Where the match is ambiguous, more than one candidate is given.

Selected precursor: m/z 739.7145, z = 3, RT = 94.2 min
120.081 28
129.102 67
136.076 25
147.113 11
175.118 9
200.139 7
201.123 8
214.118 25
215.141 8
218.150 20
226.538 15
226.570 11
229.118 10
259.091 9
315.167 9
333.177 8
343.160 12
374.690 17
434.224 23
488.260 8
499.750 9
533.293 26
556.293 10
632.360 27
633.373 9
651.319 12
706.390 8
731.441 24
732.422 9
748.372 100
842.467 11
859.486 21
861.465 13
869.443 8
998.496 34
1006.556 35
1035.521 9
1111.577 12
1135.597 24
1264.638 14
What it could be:
* VGLDHLAYELASSLPYGQQR	0.99
Calculated mass: 2216.1226 Da; Precursor error: -0.4 ppm; Matched intensity: 48%; Cleavages seen: 10 of 19; Protein: Amino acid/amide ABC transporter ATP-binding protein 1, HAAT family (Ferpe_1494, H9UDH0); Protein positions: 173-192
Peak identities: 129.102 a2+; 136.076 immonium Y; 175.118 y1+; 201.123 int(SL); 229.118 int(LD); 374.690 y6++; 488.260 y4+; 499.750 b9++; 556.293 b10++; 651.319 y5+; 706.390 b7+; 748.372 y6+; 861.465 y7+; 869.443 b8+; 998.496 b9+; 1035.521 y9+; 1111.577 b10+

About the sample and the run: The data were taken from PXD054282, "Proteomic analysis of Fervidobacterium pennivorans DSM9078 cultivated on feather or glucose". The biological material was derived from Fervidobacterium pennivorans DSM 9078. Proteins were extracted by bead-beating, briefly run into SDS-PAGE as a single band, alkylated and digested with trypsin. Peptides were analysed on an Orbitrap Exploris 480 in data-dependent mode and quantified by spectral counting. Conditions of this sample: strain: DSM 9078; genome: CP003260. Protein cleavage by trypsin. Mass spectrometer used: Orbitrap Exploris 480.